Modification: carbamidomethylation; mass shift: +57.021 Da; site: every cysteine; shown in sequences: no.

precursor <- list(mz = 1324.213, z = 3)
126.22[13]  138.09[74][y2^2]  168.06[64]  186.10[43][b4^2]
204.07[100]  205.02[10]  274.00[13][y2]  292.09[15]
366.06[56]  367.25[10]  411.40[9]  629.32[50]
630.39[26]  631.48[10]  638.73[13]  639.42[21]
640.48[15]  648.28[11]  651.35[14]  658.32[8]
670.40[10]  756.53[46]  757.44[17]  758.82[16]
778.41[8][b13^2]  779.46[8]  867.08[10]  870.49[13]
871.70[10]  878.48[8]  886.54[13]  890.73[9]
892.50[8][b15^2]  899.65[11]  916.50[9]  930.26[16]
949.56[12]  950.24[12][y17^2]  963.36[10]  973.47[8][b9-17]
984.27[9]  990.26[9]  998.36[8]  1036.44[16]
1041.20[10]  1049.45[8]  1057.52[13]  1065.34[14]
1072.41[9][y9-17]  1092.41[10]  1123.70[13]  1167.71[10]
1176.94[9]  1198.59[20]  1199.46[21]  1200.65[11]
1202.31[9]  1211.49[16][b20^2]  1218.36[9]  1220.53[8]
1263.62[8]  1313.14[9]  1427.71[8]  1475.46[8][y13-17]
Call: AEGLECTKTCQNYDLECMSMGCVSGCLCPPGMVR
Match confidence: 0.60

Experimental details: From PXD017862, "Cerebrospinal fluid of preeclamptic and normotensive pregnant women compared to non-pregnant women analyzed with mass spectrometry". Organism(s): Homo sapiens. Sample details: material: cerebrospinal fluid; clinical group: preeclampsia. Proteins were digested with trypsin. MS instrument: Orbitrap Fusion Lumos. Fragment masses are of low resolution, good to about 0.5 m/z.